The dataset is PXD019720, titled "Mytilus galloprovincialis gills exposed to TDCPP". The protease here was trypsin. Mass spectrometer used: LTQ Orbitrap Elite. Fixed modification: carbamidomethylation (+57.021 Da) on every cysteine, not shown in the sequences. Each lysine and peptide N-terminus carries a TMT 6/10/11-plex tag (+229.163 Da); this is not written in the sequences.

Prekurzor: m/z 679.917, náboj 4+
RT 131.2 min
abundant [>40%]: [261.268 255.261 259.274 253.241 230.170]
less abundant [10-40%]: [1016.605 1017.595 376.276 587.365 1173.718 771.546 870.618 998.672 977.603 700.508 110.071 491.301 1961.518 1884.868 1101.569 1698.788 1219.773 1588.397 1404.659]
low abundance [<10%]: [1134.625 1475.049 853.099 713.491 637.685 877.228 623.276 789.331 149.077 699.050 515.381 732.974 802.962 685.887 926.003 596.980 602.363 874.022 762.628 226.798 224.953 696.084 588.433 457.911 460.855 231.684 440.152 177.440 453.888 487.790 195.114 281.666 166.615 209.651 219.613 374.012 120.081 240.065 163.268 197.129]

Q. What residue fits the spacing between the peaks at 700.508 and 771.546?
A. The separation is 71.038, consistent with alanine (A) at residue mass 71.037.

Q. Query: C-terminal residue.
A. K (lysine).

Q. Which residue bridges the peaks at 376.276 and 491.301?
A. The peaks are 115.025 apart, matching aspartate (D) with residue mass 115.027.

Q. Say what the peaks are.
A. 376.28 (y1+); 491.30 (y2+); 977.60 (y4+); 1173.72 (y6+); 587.37 (y6++); 700.51 (b2+); 771.55 (b3+); 870.62 (b4+); 998.67 (b5+); 230.17 (whole tag)

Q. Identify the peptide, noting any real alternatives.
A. KLAVQLGM(+15.99)LDPVEKDK
Estimated probability: 0.99

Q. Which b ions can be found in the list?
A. b2, b3, b4 and b5.

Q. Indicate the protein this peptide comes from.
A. Peroxiredoxin 6, 1-Cys peroxiredoxin (MGAL_10B004040, A0A8B6FA66), residues 113 to 128.

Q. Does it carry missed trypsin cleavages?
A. After K1 and K14; 2 in total.

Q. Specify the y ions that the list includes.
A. y1, y2, y4 and y6.